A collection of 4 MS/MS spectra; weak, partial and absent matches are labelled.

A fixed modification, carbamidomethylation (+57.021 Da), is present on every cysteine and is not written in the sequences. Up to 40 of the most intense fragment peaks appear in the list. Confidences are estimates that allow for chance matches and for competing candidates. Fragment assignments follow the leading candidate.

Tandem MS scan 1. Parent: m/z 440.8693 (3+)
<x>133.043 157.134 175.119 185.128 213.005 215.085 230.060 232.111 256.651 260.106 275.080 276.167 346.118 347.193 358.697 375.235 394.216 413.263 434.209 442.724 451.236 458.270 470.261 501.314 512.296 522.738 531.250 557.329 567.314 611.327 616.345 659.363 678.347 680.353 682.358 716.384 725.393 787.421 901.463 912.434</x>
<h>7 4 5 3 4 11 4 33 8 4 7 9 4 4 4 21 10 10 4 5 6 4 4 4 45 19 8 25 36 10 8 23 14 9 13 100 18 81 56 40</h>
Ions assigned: a1 at 133.043, y1 at 175.119, a2 at 232.111, y4++ at 256.651, b2 at 260.106, internal CN at 275.080, y2 at 276.167, internal CNA at 346.118, y6++ at 358.697, y3 at 375.235, y7++ at 394.216, y8-NH3++ at 442.724, y8++ at 451.236, y4 at 512.296, y9-NH3++ at 522.738, y9++ at 531.250, y5 at 659.363, y6 at 716.384, y7 at 787.421, y8 at 901.463
ID: CVCNAGFHVTR [near certain, 99%]

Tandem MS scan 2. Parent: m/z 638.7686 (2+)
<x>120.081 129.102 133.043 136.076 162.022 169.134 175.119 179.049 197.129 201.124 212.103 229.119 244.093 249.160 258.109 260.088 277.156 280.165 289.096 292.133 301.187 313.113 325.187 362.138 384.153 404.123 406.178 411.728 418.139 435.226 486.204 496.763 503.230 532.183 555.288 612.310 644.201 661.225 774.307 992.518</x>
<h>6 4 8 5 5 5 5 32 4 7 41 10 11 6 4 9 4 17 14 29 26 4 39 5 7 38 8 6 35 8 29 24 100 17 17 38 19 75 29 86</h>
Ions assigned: C(cam) immonium at 133.043, y1 at 179.049, internal PN at 212.103, b2 at 244.093, internal QE at 258.109, internal CQ at 289.096, y2 at 292.133, internal IPN at 325.187, b3 at 404.123, y3 at 406.178, internal ECQ at 418.139, y4-NH3 at 486.204, y4 at 503.230, b4 at 532.183, b5-NH3 at 644.201, b5 at 661.225, b6 at 774.307
ID: NECQEIPNIC [near certain, 99%]

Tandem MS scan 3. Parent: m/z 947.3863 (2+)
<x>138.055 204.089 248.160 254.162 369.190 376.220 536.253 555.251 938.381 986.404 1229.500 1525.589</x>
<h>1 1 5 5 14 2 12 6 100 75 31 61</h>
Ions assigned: y2 at 248.160, b2 at 254.162, b3 at 369.190, y3 at 376.220, y4 at 536.253, b5 at 555.251, prec-H2O++ at 938.381, b9 at 986.404, b11 at 1229.500, y13 at 1525.589
ID: RPDGEGCVDENECQTK [near certain, 99%]

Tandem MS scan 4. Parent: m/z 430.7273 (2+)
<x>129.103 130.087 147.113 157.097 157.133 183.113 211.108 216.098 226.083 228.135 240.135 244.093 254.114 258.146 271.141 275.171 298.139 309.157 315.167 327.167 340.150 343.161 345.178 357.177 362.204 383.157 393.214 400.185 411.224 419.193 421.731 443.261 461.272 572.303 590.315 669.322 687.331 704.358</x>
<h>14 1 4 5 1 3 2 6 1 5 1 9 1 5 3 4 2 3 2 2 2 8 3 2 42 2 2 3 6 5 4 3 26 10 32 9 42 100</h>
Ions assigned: a1 at 129.103, y1-NH3 at 130.087, y1 at 147.113, b1 at 157.097, internal SQ at 216.098, internal NE-H2O at 226.083, internal NE at 244.093, b2-NH3 at 254.114, y2-NH3 at 258.146, b2 at 271.141, y2 at 275.171, internal VSQ at 315.167, internal NEV at 343.161, y3-NH3 at 345.178, y3 at 362.204, b3-NH3 at 383.157, b3 at 400.185, y4-H2O at 443.261, y4 at 461.272, y5-H2O at 572.303, y5 at 590.315, y6-NH3 at 687.331, y6 at 704.358
ID: [Carbamyl]-LNEVSQK [likely, 80%]

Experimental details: Sampled organism(s): Homo sapiens. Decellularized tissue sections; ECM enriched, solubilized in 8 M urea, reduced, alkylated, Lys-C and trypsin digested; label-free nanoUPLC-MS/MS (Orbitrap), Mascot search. The digestion used trypsin. The instrument in this experiment was Q Exactive.